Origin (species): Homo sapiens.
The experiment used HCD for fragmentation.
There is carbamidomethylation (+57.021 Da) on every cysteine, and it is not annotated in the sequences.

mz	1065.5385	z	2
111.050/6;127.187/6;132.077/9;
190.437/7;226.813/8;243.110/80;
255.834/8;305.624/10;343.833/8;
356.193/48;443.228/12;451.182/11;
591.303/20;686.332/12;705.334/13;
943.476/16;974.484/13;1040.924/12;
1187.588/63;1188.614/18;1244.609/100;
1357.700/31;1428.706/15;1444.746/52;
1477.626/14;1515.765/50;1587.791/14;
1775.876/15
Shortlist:
- NQLSTAASLGPSGLQNHGQHL (0.99)
Modifications: none
Bonds covered: 10 of 20
Protein's organism: Homo sapiens
Precursor neutral mass: 2129.062 Da
Stretches of unproven order: N1-Q2, T5-A6, P11-Q15, H17-L21
Marked peaks:
mz,ion
1244.609,y12
243.110,b2
1187.588,y11
1444.746,y14
1515.765,y15
356.193,b3
1357.700,y13
591.303,y5
943.476,b10
705.334,y6
443.228,b4